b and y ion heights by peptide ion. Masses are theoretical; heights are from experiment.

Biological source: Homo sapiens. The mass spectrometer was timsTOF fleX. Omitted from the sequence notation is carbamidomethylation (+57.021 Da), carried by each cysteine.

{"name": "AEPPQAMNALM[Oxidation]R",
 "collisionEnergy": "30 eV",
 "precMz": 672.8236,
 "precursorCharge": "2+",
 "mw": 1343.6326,
 "masses": [506.276,523.251,594.288,725.329,751.359,822.396,950.455,1023.493,1047.507,1144.560],
 "heights": [71,78,88,18,82,18,20,100,55,55],
 "ann": ["y(4)","b(5)","b(6)","b(7)","y(6)","y(7)","y(8)","b(10)","y(9)","y(10)"]}

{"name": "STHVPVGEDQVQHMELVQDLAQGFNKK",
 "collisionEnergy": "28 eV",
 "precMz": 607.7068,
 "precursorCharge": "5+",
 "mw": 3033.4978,
 "masses": [326.146,510.777,522.267,575.280,593.341,621.336,678.357,792.436,894.423,905.520,1020.547],
 "heights": [8,43,40,79,42,53,38,54,100,47,29],
 "ann": ["b(3)","y(9) 2+","b(5)","b(11) 2+","y(5)","b(6)","b(7)","y(7)","b(16) 2+","y(8)","y(9)"]}

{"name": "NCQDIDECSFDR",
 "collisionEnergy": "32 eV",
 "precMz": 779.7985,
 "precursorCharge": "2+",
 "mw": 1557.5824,
 "masses": [290.146,403.139,437.214,518.166,524.246,631.250,684.277,746.277,813.320,875.320,928.346,1035.351,1041.431,1122.383,1156.458,1269.451,1284.516],
 "heights": [38,48,56,9,50,39,27,52,55,56,41,11,100,21,39,58,44],
 "ann": ["y(2)","b(3)","y(3)","b(4)","y(4)","b(5)","y(5)","b(6)","y(6)","b(7)","y(7)","b(8)","y(8)","b(9)","y(9)","b(10)","y(10)"]}

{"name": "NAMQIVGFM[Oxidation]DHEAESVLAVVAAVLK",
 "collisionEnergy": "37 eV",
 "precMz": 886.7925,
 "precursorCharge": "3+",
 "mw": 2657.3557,
 "masses": [430.302,699.476,770.513,838.856,861.429,883.598,888.390,1069.698],
 "heights": [62,38,19,39,100,24,42,29],
 "ann": ["y(4)","y(7)","y(8)","b(15) 2+","b(8)","y(9)","b(16) 2+","y(11)"]}

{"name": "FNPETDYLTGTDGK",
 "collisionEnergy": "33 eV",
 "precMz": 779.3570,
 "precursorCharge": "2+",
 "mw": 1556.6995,
 "masses": [578.278,691.362,854.425,1070.500,1296.595],
 "heights": [100,25,38,10,51],
 "ann": ["y(6)","y(7)","y(8)","y(10)","y(12)"]}

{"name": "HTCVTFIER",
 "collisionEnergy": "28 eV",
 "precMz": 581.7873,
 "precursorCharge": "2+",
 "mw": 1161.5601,
 "masses": [665.362,746.329,764.430,924.461,988.456,1025.508],
 "heights": [83,56,71,100,48,90],
 "ann": ["y(5)","b(6)","y(6)","y(7)","b(8)","y(8)"]}

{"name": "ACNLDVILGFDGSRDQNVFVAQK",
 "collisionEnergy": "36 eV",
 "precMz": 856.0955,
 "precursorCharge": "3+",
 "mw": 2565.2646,
 "masses": [346.118,459.202,574.229,592.345,673.297,674.852,732.365,759.872,786.381,805.900,834.410,881.415,890.952,899.466,947.495,956.487,997.029,1048.542,1054.542,1061.505,1111.084,1168.106,1667.814],
 "heights": [100,53,48,36,26,64,67,44,33,38,94,27,48,41,78,21,49,17,50,67,73,74,9],
 "ann": ["b(3)","b(4)","b(5)","y(5)","b(6)","y(12) 2+","y(13) 2+","b(14) 2+","b(7)","y(14) 2+","y(15) 2+","b(16) 2+","y(16) 2+","b(8)","y(17) 2+","b(9)","y(18) 2+","y(9)","y(19) 2+","b(19) 2+","y(20) 2+","y(21) 2+","y(15)"]}

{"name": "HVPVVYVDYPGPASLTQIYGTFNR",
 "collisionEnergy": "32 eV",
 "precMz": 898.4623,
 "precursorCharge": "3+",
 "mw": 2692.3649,
 "masses": [289.162,397.732,436.230,455.245,499.756,532.324,536.777,537.278,550.280,585.303,594.299,613.814,650.338,662.340,695.388,697.859,734.383,741.375,757.363,794.456,797.917,811.420,848.441,870.447,909.483,912.470,969.012,998.505,1050.544,1072.546,1079.054,1099.553,1129.578,1203.112,1212.637,1226.620,1260.134,1299.669,1394.710,1467.759,1481.742,1695.874],
 "heights": [31,46,33,41,50,19,38,45,55,20,47,31,57,55,55,39,29,18,100,27,48,75,38,41,34,38,28,49,66,40,39,48,32,8,40,13,29,6,8,24,28,34],
 "ann": ["y(2)","b(7) 2+","y(3)","b(8) 2+","y(8) 2+","b(5)","b(9) 2+","y(4)","y(9) 2+","b(10) 2+","y(5)","b(11) 2+","y(11) 2+","b(12) 2+","b(6)","b(13) 2+","y(13) 2+","b(14) 2+","y(6)","b(7)","b(15) 2+","y(15) 2+","b(16) 2+","y(7)","b(8)","b(17) 2+","b(18) 2+","y(8)","b(19) 2+","b(9)","b(20) 2+","y(9)","b(21) 2+","b(22) 2+","y(10)","b(11)","b(23) 2+","y(11)","b(13)","y(13)","b(14)","b(16)"]}

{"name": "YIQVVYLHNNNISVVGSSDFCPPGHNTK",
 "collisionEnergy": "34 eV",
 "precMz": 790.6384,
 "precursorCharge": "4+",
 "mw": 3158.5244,
 "masses": [362.203,375.698,405.213,504.282,603.350,750.389,844.888],
 "heights": [57,100,41,8,31,47,65],
 "ann": ["y(3)","y(7) 2+","b(3)","b(4)","b(5)","y(7)","y(16) 2+"]}

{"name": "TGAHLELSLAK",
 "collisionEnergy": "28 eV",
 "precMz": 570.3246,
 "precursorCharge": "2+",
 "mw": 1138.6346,
 "masses": [480.257,609.299,722.383,773.477,809.415,910.536],
 "heights": [100,50,44,98,21,75],
 "ann": ["b(5)","b(6)","b(7)","y(7)","b(8)","y(8)"]}

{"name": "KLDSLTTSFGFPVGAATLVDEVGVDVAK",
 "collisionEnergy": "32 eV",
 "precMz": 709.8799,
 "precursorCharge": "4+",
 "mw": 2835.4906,
 "masses": [218.150,423.732,432.245,444.245,497.266,531.314,557.329,572.316,588.335,658.377,687.404,697.372,722.388,759.425,761.401,796.920,816.446,820.449,846.457,847.443,893.983,922.494,931.473,993.525,1011.033,1030.542,1050.547,1140.592,1143.626,1153.599,1197.615,1386.747],
 "heights": [11,75,58,74,62,58,8,36,68,59,92,35,60,100,43,78,33,63,83,88,65,55,27,57,71,57,65,61,21,25,22,20],
 "ann": ["y(2)","b(8) 2+","y(4)","b(4)","b(9) 2+","y(5)","b(5)","y(11) 2+","y(6)","b(6)","y(7)","b(13) 2+","y(15) 2+","b(7)","b(15) 2+","b(16) 2+","y(8)","y(17) 2+","b(8)","b(17) 2+","y(18) 2+","y(19) 2+","y(9)","b(9)","b(20) 2+","y(10)","b(10)","y(23) 2+","y(11)","b(23) 2+","b(11)","y(14)"]}